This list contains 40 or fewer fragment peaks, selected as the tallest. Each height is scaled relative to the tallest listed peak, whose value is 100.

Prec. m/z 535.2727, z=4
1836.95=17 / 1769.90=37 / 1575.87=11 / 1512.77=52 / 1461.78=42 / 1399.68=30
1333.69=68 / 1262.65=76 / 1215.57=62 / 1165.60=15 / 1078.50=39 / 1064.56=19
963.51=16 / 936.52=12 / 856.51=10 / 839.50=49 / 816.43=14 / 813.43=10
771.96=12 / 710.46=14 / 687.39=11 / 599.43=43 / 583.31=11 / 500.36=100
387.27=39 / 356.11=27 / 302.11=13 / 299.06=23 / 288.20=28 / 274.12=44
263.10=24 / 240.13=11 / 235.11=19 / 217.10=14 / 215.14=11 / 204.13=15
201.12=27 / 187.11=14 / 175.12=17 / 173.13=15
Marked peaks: 187.11 [y2-NH3]; 204.13 [y2]; 274.12 [a2]; 302.11 [b2]; 583.31 [y10++]; 687.39 [y6]; 816.43 [y7]; 963.51 [y8]; 1064.56 [y9]; 1165.60 [y10]; 1262.65 [y11]; 1333.69 [y12]; 1461.78 [y13]; 1836.95 [y16]
Peptide matches:
1. DWFDIKAPTTFENRNVGK	almost certain, 99%
Mods: none; Calculated monoisotopic mass: 2137.0593 Da; Error: +1.1 ppm; Intensity explained: 34%; Cleavages seen: 10 of 17; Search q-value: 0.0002; From protein: Small ribosomal subunit protein eS1 (RPS1, P40910); Residues: 28-45; Precursor neutral mass: 2137.062 Da

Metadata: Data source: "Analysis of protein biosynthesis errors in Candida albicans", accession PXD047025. Taxon: Candida albicans. The digestion used trypsin. For these measurements the instrument was Q Exactive.